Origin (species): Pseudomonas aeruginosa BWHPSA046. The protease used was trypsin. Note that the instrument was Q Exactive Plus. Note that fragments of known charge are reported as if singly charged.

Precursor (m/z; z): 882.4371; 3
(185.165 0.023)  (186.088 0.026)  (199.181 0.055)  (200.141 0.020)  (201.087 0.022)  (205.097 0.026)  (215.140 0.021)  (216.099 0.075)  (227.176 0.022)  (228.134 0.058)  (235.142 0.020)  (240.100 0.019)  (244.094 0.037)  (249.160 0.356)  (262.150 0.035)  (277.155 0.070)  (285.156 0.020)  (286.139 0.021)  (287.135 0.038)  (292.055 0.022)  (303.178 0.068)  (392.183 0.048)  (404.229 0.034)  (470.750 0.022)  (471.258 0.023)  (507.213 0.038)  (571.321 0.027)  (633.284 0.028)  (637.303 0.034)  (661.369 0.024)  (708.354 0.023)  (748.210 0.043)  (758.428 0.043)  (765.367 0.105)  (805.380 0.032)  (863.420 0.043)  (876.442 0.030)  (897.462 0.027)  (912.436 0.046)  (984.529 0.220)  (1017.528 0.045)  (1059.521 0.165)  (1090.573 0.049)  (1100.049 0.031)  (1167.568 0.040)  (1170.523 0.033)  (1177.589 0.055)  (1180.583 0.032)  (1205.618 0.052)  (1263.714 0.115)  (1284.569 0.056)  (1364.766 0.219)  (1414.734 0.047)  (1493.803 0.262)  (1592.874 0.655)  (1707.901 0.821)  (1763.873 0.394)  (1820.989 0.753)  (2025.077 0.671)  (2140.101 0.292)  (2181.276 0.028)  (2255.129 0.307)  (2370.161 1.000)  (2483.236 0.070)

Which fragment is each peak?
199.181 internal IL-CO
205.097 internal GF
227.176 internal IL
249.160 a2
277.155 b2
303.178 y3
392.183 b3
470.750 y9++
507.213 b4
876.442 parent-H2O+++
984.529 y18++
1263.714 y12
1364.766 y13
1493.803 y14
1592.874 y15
1707.901 y16
1820.989 y17
2025.077 y19

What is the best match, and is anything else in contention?
YLDDNGFLDVETPILGRPTPEGAR
P(correct): 90%
Lower-ranked matches: nothing close

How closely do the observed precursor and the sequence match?
We calculate m/z 882.4450, so the error is -9.0 ppm.

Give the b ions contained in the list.
b2, b3 and b4.

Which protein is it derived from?
Aspartate--tRNA(Asp/Asn) ligase (aspS, Q51422), residues 154 to 177.

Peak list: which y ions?
y3, y9, y12, y13, y14, y15, y16, y17, y18 and y19.